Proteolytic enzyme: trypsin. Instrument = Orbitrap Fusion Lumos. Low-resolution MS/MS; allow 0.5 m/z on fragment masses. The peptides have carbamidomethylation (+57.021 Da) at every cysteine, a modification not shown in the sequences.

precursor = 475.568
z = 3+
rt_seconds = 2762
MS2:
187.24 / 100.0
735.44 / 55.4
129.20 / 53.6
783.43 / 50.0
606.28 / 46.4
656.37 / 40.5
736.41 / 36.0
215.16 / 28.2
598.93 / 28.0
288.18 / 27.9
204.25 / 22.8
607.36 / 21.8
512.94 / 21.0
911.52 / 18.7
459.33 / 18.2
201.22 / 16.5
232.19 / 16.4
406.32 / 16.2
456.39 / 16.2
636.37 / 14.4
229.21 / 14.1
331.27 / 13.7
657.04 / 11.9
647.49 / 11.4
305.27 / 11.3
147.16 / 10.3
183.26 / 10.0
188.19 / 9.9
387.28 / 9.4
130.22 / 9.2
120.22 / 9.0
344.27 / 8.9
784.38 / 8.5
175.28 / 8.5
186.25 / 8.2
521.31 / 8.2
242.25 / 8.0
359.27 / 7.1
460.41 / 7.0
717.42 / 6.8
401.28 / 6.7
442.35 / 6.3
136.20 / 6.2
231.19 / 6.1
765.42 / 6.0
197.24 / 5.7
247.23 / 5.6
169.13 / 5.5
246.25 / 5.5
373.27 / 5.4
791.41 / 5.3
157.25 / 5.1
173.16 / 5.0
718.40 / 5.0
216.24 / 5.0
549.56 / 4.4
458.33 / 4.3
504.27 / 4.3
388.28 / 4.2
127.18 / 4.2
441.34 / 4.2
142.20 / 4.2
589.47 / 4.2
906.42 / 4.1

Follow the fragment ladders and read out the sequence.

At charge 3+, a precursor m/z of 475.568 gives a neutral mass of 1423.682 Da.

y series, C-terminal end first, starting from the mass of water plus a proton (19.018):
y1 147.16: +128.14 = K/Q
y2 204.25: +57.09 = G
y3 305.27: +101.02 = T
y4 406.32: +101.05 = T
y5 521.31: +114.99 = D
y6 636.37: +115.06 = D
y7 783.43: +147.06 = F
y8 911.52: +128.09 = K/Q
Gap from the last y ion to MH+: 513.17 = residues not identified by this step

b ladder from the N-terminus, baseline proton = 1.007:
b2 229.21: +228.20 = a gap (could be D + L/I, or E + V, or M + P, or N + N, in either order)
b4 401.28: +172.07 = a gap (could be A + T, or D + G, in either order)

The complement of y 911.52 lies 112.90 from b 401.28: L/I

So far the sequence reads [gap 228.20][gap 172.07]L(K/Q)FDDTTG(K/Q), with masses in place of the unread parts. L = Leu or Ile.

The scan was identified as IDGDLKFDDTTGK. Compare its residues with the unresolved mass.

ID weighs 228.111, for the gap of 228.20.
GD weighs 172.048, for the gap of 172.07.
Its calculated mass is 1423.683 Da, and the precursor gives 1423.682.

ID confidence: high
Peak identities: [(120.22, "immonium F"), (129.20, "y1-H2O"), (147.16, "y1"), (186.25, "y2-H2O"), (201.22, "a2"), (204.25, "y2"), (229.21, "b2"), (288.18, "y3-NH3"), (305.27, "y3"), (373.27, "a4"), (401.28, "b4"), (406.32, "y4"), (456.39, "y8++"), (512.94, "y9++"), (521.31, "y5"), (598.93, "y11++"), (636.37, "y6"), (647.49, "y12-H2O++"), (656.37, "y12++"), (765.42, "y7-H2O"), (783.43, "y7"), (784.38, "y7 isotope"), (911.52, "y8")]